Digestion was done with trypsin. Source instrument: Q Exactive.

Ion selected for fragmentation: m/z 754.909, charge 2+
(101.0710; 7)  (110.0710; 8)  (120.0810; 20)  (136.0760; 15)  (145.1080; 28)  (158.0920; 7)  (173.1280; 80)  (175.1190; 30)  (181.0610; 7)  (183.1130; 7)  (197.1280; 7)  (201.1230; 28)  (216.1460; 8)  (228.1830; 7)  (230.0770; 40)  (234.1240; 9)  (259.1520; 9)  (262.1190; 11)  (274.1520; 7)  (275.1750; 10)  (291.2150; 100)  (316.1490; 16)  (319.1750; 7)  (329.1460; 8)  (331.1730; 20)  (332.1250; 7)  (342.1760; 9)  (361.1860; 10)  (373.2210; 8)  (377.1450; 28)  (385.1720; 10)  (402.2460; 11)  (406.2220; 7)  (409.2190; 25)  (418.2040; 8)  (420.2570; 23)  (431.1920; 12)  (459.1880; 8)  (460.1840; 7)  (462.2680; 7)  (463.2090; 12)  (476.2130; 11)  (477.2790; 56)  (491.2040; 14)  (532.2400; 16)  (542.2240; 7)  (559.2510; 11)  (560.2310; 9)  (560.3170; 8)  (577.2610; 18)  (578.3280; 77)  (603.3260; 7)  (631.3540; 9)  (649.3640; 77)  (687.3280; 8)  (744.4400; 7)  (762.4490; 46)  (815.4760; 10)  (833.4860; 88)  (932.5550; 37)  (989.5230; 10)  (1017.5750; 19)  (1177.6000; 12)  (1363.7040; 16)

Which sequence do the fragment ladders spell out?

With m/z 754.909 and charge 2+, the precursor has a neutral mass of 1507.803 Da.

y ions read from the C-terminal end; the starting point is water plus a proton (19.018):
y1 291.2150: +272.1972 = K(+144.10)
y2 420.2570: +129.0420 = E
y3 477.2790: +57.0220 = G
y4 578.3280: +101.0490 = T
y5 649.3640: +71.0360 = A
y6 762.4490: +113.0850 = L/I
y7 833.4860: +71.0370 = A
y8 932.5550: +99.0690 = V
Step from the last y ion to MH+: 576.26 = an open gap

Stepping through the b ions from the N-terminus, beginning from a proton (1.007):
b2 201.1230: +200.1157 = a mass that would fit L/I + S, or T + V
b3 316.1490: +115.0260 = D
b5 577.2610: +261.1120 = a mass that would fit F + N

These singly charged ions give only part of the sequence: <gap 200.1157>D<gap 261.1120>VALATGEK[iTRAQ4plex]. Any L could be I.

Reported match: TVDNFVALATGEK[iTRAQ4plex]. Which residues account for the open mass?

TV weighs 200.116, for the gap of 200.1157.
NF weighs 261.111, for the gap of 261.1120.
The whole peptide comes to 1507.800 Da, against 1507.803 measured.

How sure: confident
Labelled peaks:
291.22  y1
420.26  y2
477.28  y3
578.33  y4
649.36  y5
762.45  y6
833.49  y7
932.56  y8
201.12  b2
316.15  b3
577.26  b5
402.25  y2-H2O
560.32  y4-H2O
631.35  y5-H2O
744.44  y6-H2O
815.48  y7-H2O
183.11  b2-H2O
559.25  b5-H2O
560.23  b5-NH3
173.13  a2
230.08  DN internal
234.12  NF-CO internal
262.12  NF internal
329.15  VDN internal
361.19  NFV internal
377.15  DNF internal
476.21  VDNF internal
120.08  immonium F
145.11  cleaved tag